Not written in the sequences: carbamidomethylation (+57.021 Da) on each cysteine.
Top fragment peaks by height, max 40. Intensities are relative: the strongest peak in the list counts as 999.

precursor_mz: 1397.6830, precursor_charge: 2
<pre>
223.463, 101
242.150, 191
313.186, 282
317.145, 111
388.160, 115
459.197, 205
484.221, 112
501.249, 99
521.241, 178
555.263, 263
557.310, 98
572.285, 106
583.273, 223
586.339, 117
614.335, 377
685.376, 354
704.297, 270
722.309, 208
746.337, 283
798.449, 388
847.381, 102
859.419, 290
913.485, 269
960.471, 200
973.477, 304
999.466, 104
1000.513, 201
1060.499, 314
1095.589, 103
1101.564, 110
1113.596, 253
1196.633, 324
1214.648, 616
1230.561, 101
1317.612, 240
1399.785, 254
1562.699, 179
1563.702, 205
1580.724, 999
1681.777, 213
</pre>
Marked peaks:
y5: 521.241
y7 +NS: 722.309
y14: 1580.724
y15 +T: 1681.777
b2 +LQ: 242.150
b3 +A: 313.186
b5 +MG: 501.249
b6 +I: 614.335
b7 +A: 685.376
b8 +I: 798.449
b9 +D: 913.485
b10 +S: 1000.513
b11 +L: 1113.596
b12 +T: 1214.648
y4-H2O: 317.145
y7-H2O: 704.297
y14-H2O: 1562.699
y14-NH3: 1563.702
b5-NH3: 484.221
b11-H2O: 1095.589
b12-H2O: 1196.633
a6: 586.339
NSW internal: 388.160
NSWA internal: 459.197
PEQVE internal: 583.273
PEQVEY internal: 746.337
Leading candidate: LQAMGIAIDSLTPEQVEYINSWASGT [0.90]
Mods: none
Error: -0.6 ppm
From protein: Adenosylhomocysteinase (ahcY, P74008)
Position in protein: 400-425
Precursor neutral mass: 2793.351 Da
Residues the ladder does not order: L1-Q2, M4-G5, P13-I19, N20-S21, W22-T26

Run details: Sample origin: Synechocystis sp. PCC 6803 substr. GT-S. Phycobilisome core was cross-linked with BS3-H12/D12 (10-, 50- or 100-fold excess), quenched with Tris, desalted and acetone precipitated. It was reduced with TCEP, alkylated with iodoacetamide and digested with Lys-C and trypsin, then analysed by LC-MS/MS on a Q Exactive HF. Sample conditions: treatment: BS3 chemical cross-linking. Cleavage enzyme: trypsin. Source instrument: Q Exactive HF.